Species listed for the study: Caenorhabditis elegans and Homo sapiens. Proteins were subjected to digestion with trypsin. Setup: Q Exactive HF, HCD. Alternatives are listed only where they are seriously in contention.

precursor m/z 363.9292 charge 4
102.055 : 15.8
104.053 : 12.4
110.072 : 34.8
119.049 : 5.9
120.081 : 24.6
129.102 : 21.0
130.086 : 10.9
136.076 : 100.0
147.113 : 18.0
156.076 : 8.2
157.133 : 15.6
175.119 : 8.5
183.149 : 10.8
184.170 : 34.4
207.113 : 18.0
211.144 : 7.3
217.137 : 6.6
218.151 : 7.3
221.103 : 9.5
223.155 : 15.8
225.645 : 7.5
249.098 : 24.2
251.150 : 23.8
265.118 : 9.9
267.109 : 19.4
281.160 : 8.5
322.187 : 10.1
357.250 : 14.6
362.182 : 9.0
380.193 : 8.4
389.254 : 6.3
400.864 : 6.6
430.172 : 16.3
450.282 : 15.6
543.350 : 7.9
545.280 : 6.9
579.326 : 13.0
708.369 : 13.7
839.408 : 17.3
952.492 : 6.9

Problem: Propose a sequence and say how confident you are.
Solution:
1) AYEHIMEEFRK, almost certain, 99%

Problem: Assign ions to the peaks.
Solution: 136.076 = Y immonium, 110.072 = H immonium, 120.081 = F immonium, 249.098 = int. EH-H2O, 251.150 = int. HI, 129.102 = y1-H2O, 267.109 = int. EH, 147.113 = y1, 207.113 = a2, 839.408 = y6, 430.172 = int. YEH, 102.055 = E immonium, 223.155 = int. HI-CO, 450.282 = y3, 708.369 = y5, 579.326 = y4, 104.053 = M immonium, 130.086 = y1-NH3, 362.182 = int. EHI-H2O, 281.160 = y4-H2O^2, 380.193 = int. EHI, 225.645 = y3^2, 545.280 = y8^2, 952.492 = y7

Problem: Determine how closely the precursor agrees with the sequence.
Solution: The calculated m/z comes out at 363.9290, for an error of +0.7 ppm.